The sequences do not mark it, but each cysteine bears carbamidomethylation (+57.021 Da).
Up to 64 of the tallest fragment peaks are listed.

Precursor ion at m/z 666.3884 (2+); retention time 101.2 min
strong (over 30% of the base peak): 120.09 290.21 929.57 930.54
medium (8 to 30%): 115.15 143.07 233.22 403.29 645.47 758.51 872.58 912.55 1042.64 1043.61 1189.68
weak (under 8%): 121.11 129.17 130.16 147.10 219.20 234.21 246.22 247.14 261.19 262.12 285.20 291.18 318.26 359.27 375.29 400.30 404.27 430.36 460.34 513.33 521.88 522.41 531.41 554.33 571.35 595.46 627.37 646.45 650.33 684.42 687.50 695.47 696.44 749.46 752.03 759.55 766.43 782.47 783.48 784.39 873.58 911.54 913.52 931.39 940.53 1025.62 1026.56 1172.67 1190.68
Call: (carb)-VFIGNLNTALVK, probability 85% / (carb)-VFIGNLNTAIVK, probability 5%
Mods: carbamylation on the N-terminus | Chemical formula: C61H102N16O17 | Calculated monoisotopic mass: 1330.7609 Da | Bonds covered: 11 of 11 | Observed mass: 1330.762 Da | Order taken from the database: none
Fragment assignments (first sequence): 929.57 -> y9+; 290.21 -> b2+; 120.09 -> imm F; 930.54 -> y9+ M+1; 1042.64 -> y10+; 872.58 -> y8+; 143.07 -> b1+; 645.47 -> y6+; 1189.68 -> y11+; 1043.61 -> y10+ M+1; 115.15 -> a1+; 912.55 -> y9-NH3+; 758.51 -> y7+; 403.29 -> b3+; 147.10 -> y1+; 359.27 -> y3+; 1190.68 -> y11+ M+1; 246.22 -> y2+; 873.58 -> y8+ M+1; 521.88 -> y10++; 531.41 -> y5+; 430.36 -> y4+; 460.34 -> b4+; 1025.62 -> y10-NH3+; 913.52 -> y9-NH3+ M+1; 513.33 -> y5-H2O+; 687.50 -> b6+; 375.29 -> a3+; 595.46 -> y11++; 130.16 -> y1-NH3+; 646.45 -> y6+ M+1; 627.37 -> y6-H2O+; 1026.56 -> y10-NH3+ M+1; 759.55 -> y7+ M+1; 911.54 -> y9-H2O+; 404.27 -> b3+ M+1; 129.17 -> y1-H2O+

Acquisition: Organism: Homo sapiens. Digestion enzyme: trypsin. Spectra were recorded on Orbitrap Fusion Lumos using HCD fragmentation. Expect fragment mass errors of up to 0.5 m/z.